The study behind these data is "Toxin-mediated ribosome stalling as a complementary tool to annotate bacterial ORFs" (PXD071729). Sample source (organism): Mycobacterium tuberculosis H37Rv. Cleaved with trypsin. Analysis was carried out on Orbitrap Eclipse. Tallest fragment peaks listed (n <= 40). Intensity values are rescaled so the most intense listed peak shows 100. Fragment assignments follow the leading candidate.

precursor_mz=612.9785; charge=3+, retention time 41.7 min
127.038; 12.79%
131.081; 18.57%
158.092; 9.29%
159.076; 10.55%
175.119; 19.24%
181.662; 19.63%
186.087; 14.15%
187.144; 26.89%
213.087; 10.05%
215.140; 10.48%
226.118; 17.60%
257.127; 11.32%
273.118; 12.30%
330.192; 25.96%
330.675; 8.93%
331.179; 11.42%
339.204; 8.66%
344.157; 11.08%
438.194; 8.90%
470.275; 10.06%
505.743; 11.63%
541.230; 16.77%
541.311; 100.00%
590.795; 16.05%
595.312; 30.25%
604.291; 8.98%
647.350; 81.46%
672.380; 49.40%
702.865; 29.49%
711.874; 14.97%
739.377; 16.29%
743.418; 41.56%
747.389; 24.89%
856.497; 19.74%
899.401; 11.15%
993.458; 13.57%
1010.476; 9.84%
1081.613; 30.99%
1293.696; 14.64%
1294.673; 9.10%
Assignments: 672.380 is y(7) | 743.418 is y(8) | 856.497 is y(9) | 1081.613 is y(11) | 541.311 is y(11)++ | 1293.696 is y(13) | 647.350 is y(13)++ | 711.874 is y(14)++ | 747.389 is y(15)++ | 159.076 is b(2) | 273.118 is b(3) | 344.157 is b(4) | 702.865 is y(14)-H2O++ | 131.081 is a(2) | 158.092 is int AN-CO | 186.087 is int AN | 213.087 is int PD | 226.118 is int PQ | 339.204 is int PQL
Likeliest peptide: SANAAEPDPQLAGTGGRPK
Estimated confidence: very high, 99%
Could also be: none
Chemical formula: C76H125N25O28
Calculated monoisotopic mass: 1835.9126 Da
Matched intensity: 63%
Bonds covered: 9 of 18
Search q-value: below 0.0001
Protein match: Possible membrane protein (Rv1249c, O50464)
Organism: Mycobacterium tuberculosis
Observed mass: 1835.914 Da